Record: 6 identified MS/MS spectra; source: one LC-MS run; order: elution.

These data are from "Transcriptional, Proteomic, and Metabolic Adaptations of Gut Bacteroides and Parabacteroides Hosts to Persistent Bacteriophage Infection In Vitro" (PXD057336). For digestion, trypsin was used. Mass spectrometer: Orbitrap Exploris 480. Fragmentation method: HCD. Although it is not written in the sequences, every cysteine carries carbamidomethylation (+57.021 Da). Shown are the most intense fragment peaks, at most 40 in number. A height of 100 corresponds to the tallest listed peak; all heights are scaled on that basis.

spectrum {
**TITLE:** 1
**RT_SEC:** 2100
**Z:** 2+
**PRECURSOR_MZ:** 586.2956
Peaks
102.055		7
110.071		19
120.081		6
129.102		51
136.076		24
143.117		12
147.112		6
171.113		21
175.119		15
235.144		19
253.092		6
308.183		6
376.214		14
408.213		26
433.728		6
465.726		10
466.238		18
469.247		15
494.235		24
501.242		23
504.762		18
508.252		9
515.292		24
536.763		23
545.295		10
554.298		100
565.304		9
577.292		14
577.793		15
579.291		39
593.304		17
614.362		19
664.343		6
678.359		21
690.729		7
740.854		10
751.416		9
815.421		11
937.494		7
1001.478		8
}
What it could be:
  VAADHVASVM(+15.99)R (firm, 99%)
Formula: C48H82N16O16S
Order not shown by the fragments: S8-M10
Annotated peaks: 110.071 -> Imm-H, 143.117 -> a2, 171.113 -> b2, 175.119 -> y1, 253.092 -> DH internal, 376.214 -> y7-CH4SO++, 408.213 -> y7++, 433.728 -> y8-CH4SO++, 465.726 -> y8++, 466.238 -> a5, 469.247 -> y9-CH4SO++, 494.235 -> b5, 501.242 -> y9++, 504.762 -> y10-CH4SO++, 508.252 -> y4, 515.292 -> y5-CH4SO, 536.763 -> y10++, 554.298 -> prec-CH4SO++, 577.292 -> prec-H2O++, 577.793 -> prec-H2O++ isotope, 579.291 -> y5, 593.304 -> b6, 614.362 -> y6-CH4SO, 664.343 -> b7, 678.359 -> y6, 751.416 -> y7-CH4SO, 815.421 -> y7, 1001.478 -> y9

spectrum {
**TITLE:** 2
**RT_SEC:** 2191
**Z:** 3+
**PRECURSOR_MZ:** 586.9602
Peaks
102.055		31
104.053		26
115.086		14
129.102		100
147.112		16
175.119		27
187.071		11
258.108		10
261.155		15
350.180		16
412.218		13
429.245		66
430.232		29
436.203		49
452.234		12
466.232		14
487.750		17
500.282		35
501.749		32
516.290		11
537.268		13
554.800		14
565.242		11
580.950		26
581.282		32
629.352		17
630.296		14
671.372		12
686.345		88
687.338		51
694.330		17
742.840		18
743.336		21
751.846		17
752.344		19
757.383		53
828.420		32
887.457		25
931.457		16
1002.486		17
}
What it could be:
  KAEKVDMEAAGEAPANK (firm, 99%)
Formula: C73H123N21O27S
Order not shown by the fragments: K1-D6, M7-E8, G11-E12, P14-A15
Annotated peaks: 102.055 -> Imm-E, 104.053 -> Imm-M, 129.102 -> y1-H2O, 147.112 -> y1, 187.071 -> GE internal, 258.108 -> AGE internal, 261.155 -> y2, 412.218 -> y4-NH3, 429.245 -> y4, 466.232 -> b8++, 500.282 -> y5, 501.749 -> b9++, 537.268 -> b10++, 581.282 -> prec-NH3+++, 630.296 -> b12++, 671.372 -> b6, 686.345 -> y7, 757.383 -> y8, 828.420 -> y9, 931.457 -> b8, 1002.486 -> b9

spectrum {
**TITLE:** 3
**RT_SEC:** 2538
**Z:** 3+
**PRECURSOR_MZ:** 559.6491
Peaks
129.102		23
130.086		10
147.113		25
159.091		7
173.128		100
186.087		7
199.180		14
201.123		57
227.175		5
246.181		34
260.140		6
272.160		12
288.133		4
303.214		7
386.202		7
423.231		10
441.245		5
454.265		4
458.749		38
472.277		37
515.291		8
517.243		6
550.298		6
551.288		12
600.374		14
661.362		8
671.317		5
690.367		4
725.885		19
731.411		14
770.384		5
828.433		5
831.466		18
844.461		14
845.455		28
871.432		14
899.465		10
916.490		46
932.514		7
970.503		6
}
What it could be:
  LIATATYVPKNDKSR (good, 90%)
Formula: C74H125N21O23
Order not shown by the fragments: T4-V8, P9-R15
Annotated peaks: 199.180 -> a2, 227.175 -> b2, 690.367 -> y12++, 725.885 -> y13++, 844.461 -> y7

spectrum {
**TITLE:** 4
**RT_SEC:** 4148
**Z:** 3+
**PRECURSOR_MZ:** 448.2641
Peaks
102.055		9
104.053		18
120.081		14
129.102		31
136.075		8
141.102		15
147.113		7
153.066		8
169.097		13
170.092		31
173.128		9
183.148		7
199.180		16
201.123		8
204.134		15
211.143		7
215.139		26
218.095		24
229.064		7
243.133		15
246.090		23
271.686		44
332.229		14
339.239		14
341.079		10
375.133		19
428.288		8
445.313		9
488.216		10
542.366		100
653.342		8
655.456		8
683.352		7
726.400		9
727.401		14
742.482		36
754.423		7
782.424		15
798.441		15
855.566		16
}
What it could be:
  NMEIISIPLKGK (firm, 99%)
Formula: C60H107N15O17S
Order not shown by the fragments: N1-M2
Annotated peaks: 102.055 -> Imm-E, 104.053 -> Imm-M, 129.102 -> y1-H2O, 147.113 -> y1, 173.128 -> IS-CO internal, 183.148 -> IP-CO internal, 201.123 -> IS internal, 204.134 -> y2, 211.143 -> IP internal, 215.139 -> EI-CO internal, 218.095 -> a2, 229.064 -> b2-NH3, 243.133 -> EI internal, 246.090 -> b2, 271.686 -> y5++, 332.229 -> y3, 339.239 -> PLK internal, 375.133 -> b3, 428.288 -> y8++, 445.313 -> y4, 488.216 -> b4, 542.366 -> y5, 655.456 -> y6, 742.482 -> y7, 855.566 -> y8

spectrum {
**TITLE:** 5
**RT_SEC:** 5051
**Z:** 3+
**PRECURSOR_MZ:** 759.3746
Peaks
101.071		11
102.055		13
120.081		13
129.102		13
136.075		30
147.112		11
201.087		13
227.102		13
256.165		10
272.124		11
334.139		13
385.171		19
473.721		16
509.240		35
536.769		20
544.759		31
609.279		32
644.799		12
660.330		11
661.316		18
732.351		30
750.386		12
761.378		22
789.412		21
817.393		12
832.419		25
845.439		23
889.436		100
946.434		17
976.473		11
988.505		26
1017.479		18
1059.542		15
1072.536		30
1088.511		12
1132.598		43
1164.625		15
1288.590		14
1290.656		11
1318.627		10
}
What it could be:
  NNFRDAVEAAEAVGATQDELR (good, 90%)
Formula: C94H150N30O36
Order not shown by the fragments: N1-V7, Q17-R21
Annotated peaks: 101.071 -> Imm-Q, 102.055 -> Imm-E, 120.081 -> Imm-F, 201.087 -> EA internal, 272.124 -> EAA internal, 473.721 -> b8++, 509.240 -> b9++, 544.759 -> b10++, 609.279 -> b11++, 644.799 -> b12++, 660.330 -> y5, 761.378 -> y6, 817.393 -> b7, 832.419 -> y7, 889.436 -> y8, 946.434 -> b8, 988.505 -> y9, 1017.479 -> b9, 1059.542 -> y10, 1088.511 -> b10, 1288.590 -> b12

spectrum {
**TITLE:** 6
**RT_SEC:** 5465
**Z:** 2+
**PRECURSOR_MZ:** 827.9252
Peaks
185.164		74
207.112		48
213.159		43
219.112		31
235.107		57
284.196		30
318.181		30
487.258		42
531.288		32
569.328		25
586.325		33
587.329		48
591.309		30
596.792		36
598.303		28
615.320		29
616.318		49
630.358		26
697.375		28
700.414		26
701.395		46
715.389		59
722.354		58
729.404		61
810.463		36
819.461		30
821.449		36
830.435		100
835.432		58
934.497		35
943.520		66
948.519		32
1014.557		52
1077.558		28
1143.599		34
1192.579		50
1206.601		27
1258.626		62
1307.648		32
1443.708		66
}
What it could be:
  SFLTEEILMANSTAK (firm, 99%)
Formula: C72H119N17O25S
Order not shown by the fragments: S1-F2, A10-K15
Annotated peaks: 207.112 -> a2, 235.107 -> b2, 487.258 -> EILM internal, 591.309 -> y6, 722.354 -> y7, 835.432 -> y8, 948.519 -> y9, 1077.558 -> y10, 1206.601 -> y11, 1307.648 -> y12
Likely interfering peptide: VIGQDEAIEAVADAVR (2+, m/z 828.43): 213.159 -> b2, 531.288 -> y5, 630.358 -> y6, 701.395 -> y7, 830.435 -> y8, 943.520 -> y9, 1014.557 -> y10, 1143.599 -> y11, 1258.626 -> y12, 1443.708 -> y14